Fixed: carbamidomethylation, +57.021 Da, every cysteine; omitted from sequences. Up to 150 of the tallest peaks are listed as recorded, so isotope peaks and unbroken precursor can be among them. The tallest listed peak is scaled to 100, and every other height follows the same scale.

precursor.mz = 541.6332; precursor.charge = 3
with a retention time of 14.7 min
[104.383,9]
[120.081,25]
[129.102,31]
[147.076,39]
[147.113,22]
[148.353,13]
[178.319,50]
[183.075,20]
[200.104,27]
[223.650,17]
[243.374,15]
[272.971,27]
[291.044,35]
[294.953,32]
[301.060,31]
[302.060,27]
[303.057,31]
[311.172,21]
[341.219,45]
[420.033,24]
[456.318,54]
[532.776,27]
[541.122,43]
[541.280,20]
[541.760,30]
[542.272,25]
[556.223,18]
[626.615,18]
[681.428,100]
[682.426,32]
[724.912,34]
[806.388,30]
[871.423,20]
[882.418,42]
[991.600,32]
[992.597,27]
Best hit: SSNSQKPAAAPQPVIK - 90%
Mods: none
Share of listed intensity explained: 42%
Bond coverage: 6 of 15
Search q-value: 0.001
Precursor neutral mass: 1621.878 Da
Residues whose order the peaks leave open: N3-K6, P7-A9, P11-Q12, P13-I15
Annotated peaks: 147.113 [y1], 456.318 [y4], 681.428 [y6], 341.219 [y6++], 991.600 [y10], 724.912 [y14++], 871.423 [b9], 129.102 [y1-H2O], 147.076 [a2], 311.172 [PAAA internal], 682.426 [y6 13C], 992.597 [y10 13C]

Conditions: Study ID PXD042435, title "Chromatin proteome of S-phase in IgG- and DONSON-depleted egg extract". Sample from Xenopus laevis. Sample conditions: material: egg extract replicating chromatin; fraction: band 10. The digesting enzyme was trypsin. Recorded on Orbitrap Fusion Lumos.